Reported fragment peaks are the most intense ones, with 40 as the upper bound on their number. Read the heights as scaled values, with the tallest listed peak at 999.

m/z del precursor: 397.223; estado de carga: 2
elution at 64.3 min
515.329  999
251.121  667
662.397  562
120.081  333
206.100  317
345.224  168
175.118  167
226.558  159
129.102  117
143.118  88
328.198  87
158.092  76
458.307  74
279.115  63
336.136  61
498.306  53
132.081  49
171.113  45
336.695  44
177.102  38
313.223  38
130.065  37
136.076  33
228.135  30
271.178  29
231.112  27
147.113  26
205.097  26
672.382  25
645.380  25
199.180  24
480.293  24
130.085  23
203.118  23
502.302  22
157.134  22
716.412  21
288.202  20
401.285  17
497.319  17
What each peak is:
y1	175.118
y2	288.202
y3	345.224
y4	458.307
y5	515.329
y6	662.397
b2	279.115
b3	336.136
y1-NH3	158.092
y2-NH3	271.178
y3-NH3	328.198
y5-NH3	498.306
a2	251.121
internal-GI-CO	143.118
internal-GI	171.113
internal-FG-CO	177.102
internal-FG	205.097
internal-GIG	228.135
Imm-F	120.081
Hits:
- MFGIGIR: confident, 99%
Elemental formula: C36H60N10O8S
Monoisotopic mass: 792.4316 Da
Protein match: Zn-dependent protease-like protein (Ferpe_1909, H9UEL5)
Taxon: Fervidobacterium pennivorans
Observed mass: 792.431 Da

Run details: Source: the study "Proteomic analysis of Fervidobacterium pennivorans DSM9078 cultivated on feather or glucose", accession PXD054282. Sample: Fervidobacterium pennivorans DSM 9078. Conditions of this sample: strain: DSM 9078; genome: CP003260. Enzyme: trypsin. Acquired on Orbitrap Exploris 480.